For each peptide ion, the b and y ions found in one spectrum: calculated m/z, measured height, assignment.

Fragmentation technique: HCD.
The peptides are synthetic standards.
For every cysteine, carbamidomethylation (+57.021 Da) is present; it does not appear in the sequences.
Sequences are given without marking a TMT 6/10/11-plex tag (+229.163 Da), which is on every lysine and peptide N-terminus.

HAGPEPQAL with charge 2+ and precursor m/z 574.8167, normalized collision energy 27
132.102 2 y1
203.139 6 y2
331.198 2 y3
361.195 10 b5(2+)
367.229 4 b1
409.722 17 b6(2+)
428.250 47 y4
438.266 5 b2
473.751 100 b7(2+)
495.288 11 b3
509.269 67 b8(2+)
557.293 1 y5
592.340 1 b4
711.367 2 y7
721.383 72 b5
782.404 2 y8
818.436 1 b6
946.494 5 b7

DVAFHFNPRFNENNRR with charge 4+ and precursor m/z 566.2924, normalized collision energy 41
175.119 77 y1
187.107 5 y4(3+)
223.135 1 y3(2+)
280.157 12 y4(2+)
331.220 2 y2
345.197 45 b1
400.219 17 b5(2+)
401.543 3 y9(3+)
401.699 1 y6(2+)
444.266 53 b2
445.263 9 y3
473.753 3 b6(2+)
475.234 4 y7(2+)
488.580 1 y11(3+)
515.303 100 b3
530.774 7 b7(2+)
534.266 6 y12(3+)
559.306 3 y4
583.289 2 y13(3+)
601.810 3 y9(2+)
606.968 1 y14(3+)
658.832 3 y10(2+)
662.371 60 b4
732.366 6 y11(2+)
799.430 4 b5
800.896 2 y12(2+)
874.430 1 y13(2+)
909.948 2 y14(2+)
1060.541 1 b7

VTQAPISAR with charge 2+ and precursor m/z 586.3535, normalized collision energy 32
175.119 46 y1
246.156 3 y2
329.239 36 b1
333.188 3 y3
430.286 19 b2
543.325 24 y5
558.345 36 b3
614.362 17 y6
629.382 96 b4
726.435 6 b5
742.421 19 y7
839.519 32 b6
843.468 100 y8
926.551 24 b7
997.588 20 b8

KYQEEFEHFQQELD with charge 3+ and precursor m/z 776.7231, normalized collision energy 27
134.045 7 y1
247.129 14 y2
439.779 7 b3(2+)
504.230 11 y4
504.300 7 b4(2+)
568.821 14 b5(2+)
632.289 4 y5
642.355 43 b6(2+)
706.877 79 b7(2+)
775.406 100 b8(2+)
848.940 39 b9(2+)
912.970 36 b10(2+)
976.999 7 b11(2+)
1041.520 7 b12(2+)
1412.746 4 b7